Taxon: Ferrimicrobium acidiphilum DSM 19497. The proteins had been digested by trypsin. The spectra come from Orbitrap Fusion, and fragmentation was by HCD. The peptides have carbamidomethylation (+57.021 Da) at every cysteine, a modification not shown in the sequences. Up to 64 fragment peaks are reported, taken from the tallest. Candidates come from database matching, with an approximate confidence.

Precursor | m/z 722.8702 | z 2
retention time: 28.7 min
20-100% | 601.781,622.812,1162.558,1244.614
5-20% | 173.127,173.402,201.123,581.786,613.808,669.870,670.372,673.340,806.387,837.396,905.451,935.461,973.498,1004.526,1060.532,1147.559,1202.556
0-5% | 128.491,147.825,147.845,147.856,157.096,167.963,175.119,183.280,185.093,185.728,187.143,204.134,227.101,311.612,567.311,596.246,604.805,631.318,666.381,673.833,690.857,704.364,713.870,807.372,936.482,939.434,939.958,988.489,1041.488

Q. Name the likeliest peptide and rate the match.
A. VTPSSGSYVSYIGK (secure, 99%)

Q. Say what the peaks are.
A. 622.812 is y12++ | 1244.614 is y12+ | 1060.532 is y10+ | 1147.559 is y11+ | 673.340 is y13++ | 973.498 is y9+ | 613.808 is y12-H2O++ | 173.127 is a2+ | 201.123 is b2+ | 185.093 is internal PS | 713.870 is parent-H2O++ | 204.134 is y2+ | 567.311 is y5+ | 666.381 is y6+ | 157.096 is internal PS-CO

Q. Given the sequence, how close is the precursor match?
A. Expected m/z 722.8696; deviation +0.9 ppm.